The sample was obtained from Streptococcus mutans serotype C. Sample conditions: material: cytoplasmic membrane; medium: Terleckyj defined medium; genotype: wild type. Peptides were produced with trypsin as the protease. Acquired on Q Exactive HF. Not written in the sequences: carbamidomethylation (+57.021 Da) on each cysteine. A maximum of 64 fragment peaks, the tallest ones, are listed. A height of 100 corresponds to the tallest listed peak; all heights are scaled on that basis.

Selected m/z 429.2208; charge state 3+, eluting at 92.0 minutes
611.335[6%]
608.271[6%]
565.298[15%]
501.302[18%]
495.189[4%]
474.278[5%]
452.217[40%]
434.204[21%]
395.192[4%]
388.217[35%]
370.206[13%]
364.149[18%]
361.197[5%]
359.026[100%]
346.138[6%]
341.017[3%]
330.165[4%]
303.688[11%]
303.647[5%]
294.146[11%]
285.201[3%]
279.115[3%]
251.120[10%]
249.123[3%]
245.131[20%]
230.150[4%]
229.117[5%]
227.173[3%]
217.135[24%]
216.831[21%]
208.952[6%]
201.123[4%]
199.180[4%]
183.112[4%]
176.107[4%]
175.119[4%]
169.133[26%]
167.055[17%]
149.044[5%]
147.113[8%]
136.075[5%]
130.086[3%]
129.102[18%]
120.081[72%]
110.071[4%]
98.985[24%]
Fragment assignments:
- 120.081: immonium F
- 129.102: y1-H2O
- 130.086: y1-NH3
- 147.113: y1
- 217.135: a2
- 230.150: y2-CH4SO
- 245.131: b2
- 294.146: y2
- 330.165: internal TDI
- 346.138: internal FTD-H2O
- 364.149: internal FTD
- 388.217: y4-CH4SO
- 395.192: y3
- 434.204: y4-H2O
- 452.217: y4
- 495.189: internal MFTD
- 501.302: y5-CH4SO
- 565.298: y5
- 608.271: b5
Proposed peptide: LMFTDILGTM[Oxidation]K
Match probability: 99%
Calculated monoisotopic mass: 1284.6458 Da
Matched intensity: 52%
Backbone bonds with an ion: 7 of 10
From protein: Glutamine synthetase (glnA, A0AAX1K149)
Location: 22-32
Observed mass: 1284.641 Da